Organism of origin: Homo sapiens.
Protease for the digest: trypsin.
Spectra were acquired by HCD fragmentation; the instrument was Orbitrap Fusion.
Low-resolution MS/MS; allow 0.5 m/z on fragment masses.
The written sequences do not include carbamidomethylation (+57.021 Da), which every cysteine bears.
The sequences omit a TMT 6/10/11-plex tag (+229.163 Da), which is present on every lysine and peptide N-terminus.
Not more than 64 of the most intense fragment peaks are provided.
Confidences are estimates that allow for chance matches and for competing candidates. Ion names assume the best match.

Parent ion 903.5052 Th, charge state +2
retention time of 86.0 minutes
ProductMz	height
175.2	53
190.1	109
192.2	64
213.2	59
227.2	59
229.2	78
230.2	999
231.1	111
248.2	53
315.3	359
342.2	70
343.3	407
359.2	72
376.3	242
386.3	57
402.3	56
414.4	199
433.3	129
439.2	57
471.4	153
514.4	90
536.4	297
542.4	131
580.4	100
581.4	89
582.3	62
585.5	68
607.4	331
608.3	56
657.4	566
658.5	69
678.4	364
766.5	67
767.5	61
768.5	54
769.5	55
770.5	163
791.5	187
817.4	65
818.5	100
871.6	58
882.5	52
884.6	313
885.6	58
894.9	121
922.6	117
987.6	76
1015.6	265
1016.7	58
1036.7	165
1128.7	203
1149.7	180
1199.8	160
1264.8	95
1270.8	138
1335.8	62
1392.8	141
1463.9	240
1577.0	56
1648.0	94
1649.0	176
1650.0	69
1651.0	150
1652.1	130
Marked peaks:
| m/z | ion |
|---|---|
| 315.3 | a1 |
| 343.3 | b1 |
| 376.3 | y1 |
| 386.3 | a2 |
| 414.4 | b2 |
| 471.4 | b3 |
| 514.4 | a4 |
| 536.4 | y2 |
| 542.4 | b4 |
| 607.4 | y3 |
| 608.3 | y3 iso1 |
| 657.4 | b5 |
| 658.5 | b5 iso1 |
| 678.4 | y4 |
| 770.5 | b6 |
| 791.5 | y5 |
| 884.6 | b7 |
| 885.6 | b7 iso1 |
| 922.6 | y6 |
| 987.6 | a8 |
| 1015.6 | b8 |
| 1016.7 | b8 iso1 |
| 1036.7 | y7 |
| 1128.7 | b9 |
| 1149.7 | y8 |
| 1199.8 | b10 |
| 1264.8 | y9 |
| 1270.8 | b11 |
| 1335.8 | y10 |
| 1392.8 | y11 |
| 1463.9 | y12 |
Putative peptide: IAGADINMLAACK
Chance of being right: 0.99
Competing matches: none in contention
Mods: only the fixed ones
Elemental formula: C72[13C]8H138N18[15N]2O22S2
Calculated monoisotopic mass: 1804.9945 Da
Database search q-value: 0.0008
Protein: Trifunctional enzyme subunit alpha, mitochondrial (HADHA, P40939)
Position in protein: 99-111
Organism: Homo sapiens
Neutral mass: 1804.996 Da